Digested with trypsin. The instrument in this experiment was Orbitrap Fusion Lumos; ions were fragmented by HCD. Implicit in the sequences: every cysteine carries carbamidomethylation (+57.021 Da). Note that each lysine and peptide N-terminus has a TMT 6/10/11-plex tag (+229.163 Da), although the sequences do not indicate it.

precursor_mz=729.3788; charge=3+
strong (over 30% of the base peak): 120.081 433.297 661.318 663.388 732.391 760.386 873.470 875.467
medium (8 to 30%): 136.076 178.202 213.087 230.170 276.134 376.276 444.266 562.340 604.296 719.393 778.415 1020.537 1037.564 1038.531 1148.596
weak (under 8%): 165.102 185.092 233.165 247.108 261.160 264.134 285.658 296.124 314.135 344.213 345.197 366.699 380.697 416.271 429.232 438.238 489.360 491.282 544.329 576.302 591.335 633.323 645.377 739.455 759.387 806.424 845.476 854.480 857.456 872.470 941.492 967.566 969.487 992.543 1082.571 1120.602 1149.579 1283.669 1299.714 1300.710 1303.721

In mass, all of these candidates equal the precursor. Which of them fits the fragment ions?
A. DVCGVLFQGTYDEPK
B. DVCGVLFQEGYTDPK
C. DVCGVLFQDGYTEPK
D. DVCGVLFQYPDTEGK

Answer: D (DVCGVLFQYPDTEGK). Matched b and y fragment ions: 10 for A, 10 for B, 10 for C and 16 for D.

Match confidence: confident, 99%
Marked peaks:
immonium F 120.08
immonium Y 136.08
int. PD-CO 185.09
int. PD 213.09
intact tag 230.17
int. LF-CO 233.17
int. LF 261.16
int. FQ 276.13
int. PDT-H2O 296.12
int. PDT 314.14
b1 345.20
y1 376.28
a2 416.27
y6-H2O^2 429.23
y2 433.30
y6^2 438.24
b2 444.27
y3-H2O 544.33
y3 562.34
a3 576.30
b3 604.30
a4 633.32
y4-H2O 645.38
b4 661.32
y4 663.39
a5 732.39
b5 760.39
y5 778.42
a6 845.48
y6-H2O 857.46
b6 873.47
y6 875.47
a7 992.54
b7 1020.54
y7 1038.53
a8 1120.60
b8 1148.60
Another precursor seems to contribute: NFLDSYIK (2+), giving y2 489.36, b2 491.28, b4 719.39, y4 739.46, b5 806.42, y5 854.48, y6 967.57, b6 969.49, b7 1082.57